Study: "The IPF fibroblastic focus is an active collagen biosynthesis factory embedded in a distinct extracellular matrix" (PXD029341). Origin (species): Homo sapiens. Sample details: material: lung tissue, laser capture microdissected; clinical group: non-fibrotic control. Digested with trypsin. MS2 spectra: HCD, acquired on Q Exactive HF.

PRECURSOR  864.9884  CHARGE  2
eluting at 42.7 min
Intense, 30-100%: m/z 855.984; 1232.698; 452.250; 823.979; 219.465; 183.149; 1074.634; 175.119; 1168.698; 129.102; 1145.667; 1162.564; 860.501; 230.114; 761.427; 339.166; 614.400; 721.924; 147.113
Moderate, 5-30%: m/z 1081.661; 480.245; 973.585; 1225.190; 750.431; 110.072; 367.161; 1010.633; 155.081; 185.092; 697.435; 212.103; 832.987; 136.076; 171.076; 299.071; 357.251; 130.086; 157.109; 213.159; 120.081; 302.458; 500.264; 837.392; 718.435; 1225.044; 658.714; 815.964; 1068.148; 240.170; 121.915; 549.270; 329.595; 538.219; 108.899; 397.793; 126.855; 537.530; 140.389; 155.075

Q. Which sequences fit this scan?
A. QTGPISATLVM(+15.99)TRPIK, 99%

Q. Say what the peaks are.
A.
* 129.102 = y1-H2O
* 130.086 = y1-NH3
* 147.113 = y1
* 212.103 = b2-H2O
* 230.114 = b2
* 357.251 = y3
* 367.161 = b4-NH3
* 480.245 = b5-NH3
* 614.400 = y5
* 697.435 = y6-CH4SO
* 718.435 = y14-CH4SO 2+
* 721.924 = y13 2+
* 750.431 = y14 2+
* 761.427 = y6
* 832.987 = prec-CH4SO 2+
* 855.984 = prec-H2O 2+
* 860.501 = y7
* 973.585 = y8
* 1010.633 = y9-CH4SO
* 1074.634 = y9
* 1145.667 = y10
* 1168.698 = y11-CH4SO
* 1232.698 = y11